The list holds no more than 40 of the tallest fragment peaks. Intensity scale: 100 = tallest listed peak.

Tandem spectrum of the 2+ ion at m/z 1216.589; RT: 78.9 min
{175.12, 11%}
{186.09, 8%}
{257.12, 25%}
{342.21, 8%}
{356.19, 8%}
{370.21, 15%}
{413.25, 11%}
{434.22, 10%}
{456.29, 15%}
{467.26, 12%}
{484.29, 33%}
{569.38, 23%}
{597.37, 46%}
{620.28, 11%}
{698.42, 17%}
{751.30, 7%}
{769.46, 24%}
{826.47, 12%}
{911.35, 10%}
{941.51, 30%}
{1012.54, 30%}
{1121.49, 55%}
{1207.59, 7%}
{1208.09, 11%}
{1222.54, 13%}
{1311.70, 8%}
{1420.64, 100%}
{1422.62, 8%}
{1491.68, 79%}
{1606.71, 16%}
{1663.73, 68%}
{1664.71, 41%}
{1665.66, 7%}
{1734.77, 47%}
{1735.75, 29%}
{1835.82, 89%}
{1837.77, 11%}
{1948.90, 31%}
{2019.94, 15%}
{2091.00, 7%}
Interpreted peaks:
* 175.12 = y1 +R
* 434.22 = y3 +C[Carbamidomethyl]V
* 620.28 = y5 +GE
* 911.35 = y7 +C[Carbamidomethyl]M
* 1121.49 = y9 +PL
* 1222.54 = y10 +T
* 1420.64 = y12 +PT
* 1491.68 = y13 +A
* 1606.71 = y14 +D
* 1663.73 = y15 +G
* 1734.77 = y16 +A
* 1835.82 = y17 +T
* 1948.90 = y18 +I
* 2019.94 = y19 +A
* 342.21 = b3 +KVN
* 413.25 = b4 +A
* 484.29 = b5 +A
* 597.37 = b6 +I
* 698.42 = b7 +T
* 769.46 = b8 +A
* 941.51 = b10 +GD
* 1012.54 = b11 +A
* 1311.70 = b14 +PTT
* 467.26 = b5-NH3
* 456.29 = a5
* 569.38 = a6
* 1207.59 = parent-H2O++
* 1208.09 = parent-NH3++
* 186.09 = NA internal
* 257.12 = NAA internal
* 356.19 = VNAA internal
* 370.21 = NAAI internal
Rank 1: KVNAAITAGDAPTTPLC[Carbamidomethyl]MGEC[Carbamidomethyl]VR
Certainty: 0.99
Mods: carbamidomethylation on C17 and carbamidomethylation on C21 | Molecular formula: C100H170N30O34S3 | Theoretical neutral mass: 2431.1658 Da | Explained intensity: 88% | Taxon: Bombyx mori | Measured neutral mass: 2431.163 Da

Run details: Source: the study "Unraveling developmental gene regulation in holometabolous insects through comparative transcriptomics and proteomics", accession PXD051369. The sample analysed here came from Bombyx mori. Peptides were produced with trypsin as the protease. Tandem mass spectra were obtained on Orbitrap Exploris 480 by means of HCD fragmentation.